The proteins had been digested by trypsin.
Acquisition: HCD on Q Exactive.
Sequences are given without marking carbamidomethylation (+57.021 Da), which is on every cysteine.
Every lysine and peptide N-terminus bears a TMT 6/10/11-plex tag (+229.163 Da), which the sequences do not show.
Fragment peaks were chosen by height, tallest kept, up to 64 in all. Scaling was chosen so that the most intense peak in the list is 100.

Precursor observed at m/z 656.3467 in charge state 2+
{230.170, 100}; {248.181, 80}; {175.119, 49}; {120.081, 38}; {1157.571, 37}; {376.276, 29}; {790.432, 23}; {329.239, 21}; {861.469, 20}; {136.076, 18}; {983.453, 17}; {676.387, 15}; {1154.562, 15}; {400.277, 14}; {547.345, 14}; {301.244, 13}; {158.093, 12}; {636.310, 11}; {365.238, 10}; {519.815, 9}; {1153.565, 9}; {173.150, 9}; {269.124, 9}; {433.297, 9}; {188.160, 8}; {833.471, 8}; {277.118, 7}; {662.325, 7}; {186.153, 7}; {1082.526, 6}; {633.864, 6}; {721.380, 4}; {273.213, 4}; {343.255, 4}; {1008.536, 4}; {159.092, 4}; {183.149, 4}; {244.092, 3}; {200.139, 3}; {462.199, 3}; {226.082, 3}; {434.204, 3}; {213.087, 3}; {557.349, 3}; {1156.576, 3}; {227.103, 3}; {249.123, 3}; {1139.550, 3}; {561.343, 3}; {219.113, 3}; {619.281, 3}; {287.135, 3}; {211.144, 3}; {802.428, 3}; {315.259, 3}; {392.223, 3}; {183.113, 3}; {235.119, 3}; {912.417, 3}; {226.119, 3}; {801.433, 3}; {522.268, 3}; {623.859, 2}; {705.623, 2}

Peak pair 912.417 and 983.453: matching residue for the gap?
Gap of 71.036 observed, consistent with residue mass 71.037 for alanine (A).

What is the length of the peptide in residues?
9 residues.

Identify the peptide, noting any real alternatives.
VAFENAFER, 0.99

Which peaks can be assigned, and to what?
120.081: imm F, 158.093: y1-NH3, 175.119: y1, 230.170: cleaved tag, 287.135: y2-NH3, 301.244: a1, 329.239: b1, 400.277: b2, 434.204: y3-NH3, 462.199: int. AFEN, 522.268: y4, 547.345: b3, 619.281: y5-NH3, 636.310: y5, 676.387: b4, 790.432: b5, 833.471: a6, 861.469: b6, 912.417: y7, 983.453: y8, 1008.536: b7

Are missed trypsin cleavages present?
None present.

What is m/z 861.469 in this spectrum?
The peak at m/z 861.469 belongs to b6, i.e. the first 6 residues (VAFENA), charge 1+.

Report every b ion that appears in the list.
b1, b2, b3, b4, b5, b6 and b7.

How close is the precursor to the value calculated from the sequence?
The expected m/z is 656.3484, making the error -2.5 ppm.